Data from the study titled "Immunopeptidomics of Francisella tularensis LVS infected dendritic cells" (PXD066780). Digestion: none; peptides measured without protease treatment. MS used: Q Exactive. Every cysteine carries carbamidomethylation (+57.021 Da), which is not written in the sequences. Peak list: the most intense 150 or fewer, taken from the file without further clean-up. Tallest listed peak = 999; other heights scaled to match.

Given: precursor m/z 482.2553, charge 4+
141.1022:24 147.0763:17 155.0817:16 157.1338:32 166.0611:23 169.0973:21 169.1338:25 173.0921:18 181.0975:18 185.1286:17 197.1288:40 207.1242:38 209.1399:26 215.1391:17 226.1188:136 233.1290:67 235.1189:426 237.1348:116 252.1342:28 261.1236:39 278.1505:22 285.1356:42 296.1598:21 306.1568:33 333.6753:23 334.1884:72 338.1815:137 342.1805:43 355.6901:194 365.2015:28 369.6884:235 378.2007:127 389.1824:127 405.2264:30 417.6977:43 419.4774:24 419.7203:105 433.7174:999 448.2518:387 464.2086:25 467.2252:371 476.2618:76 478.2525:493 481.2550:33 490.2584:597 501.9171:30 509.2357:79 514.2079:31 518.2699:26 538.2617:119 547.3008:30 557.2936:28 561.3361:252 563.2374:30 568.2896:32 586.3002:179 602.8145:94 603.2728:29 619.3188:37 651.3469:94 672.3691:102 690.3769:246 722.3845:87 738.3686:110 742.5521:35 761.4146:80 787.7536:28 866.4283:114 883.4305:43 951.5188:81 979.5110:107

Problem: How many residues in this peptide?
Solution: Length: 17 residues.

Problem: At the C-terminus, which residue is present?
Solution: Aspartate (D).

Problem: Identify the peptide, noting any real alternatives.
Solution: RSPHPYQLPQALAPHVD (confidence 99%)

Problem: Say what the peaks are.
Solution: AP-CO internal = 141.1022, AL-CO internal = 157.1338, AP internal = 169.0973, AL internal = 185.1286, PH-CO internal = 207.1242, HV-CO internal = 209.1399, PQ internal = 226.1188, PY-CO internal = 233.1290, PH internal = 235.1189, HV internal = 237.1348, PY internal = 261.1236, APH internal = 306.1568, PHV internal = 334.1884, b6++ = 369.6884, PYQ internal = 389.1824, APHV internal = 405.2264, b7++ = 433.7174, y4 = 467.2252, b4 = 478.2525, b8++ = 490.2584, y5 = 538.2617, b5-H2O = 557.2936, b10++ = 602.8145, y6 = 651.3469, y7 = 722.3845, b6 = 738.3686, b7 = 866.4283, a8 = 951.5188, b8 = 979.5110

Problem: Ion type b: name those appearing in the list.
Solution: b4, b6, b7, b8 and b10.

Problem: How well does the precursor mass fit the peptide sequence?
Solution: We calculate m/z 482.2550, so the error is +0.7 ppm.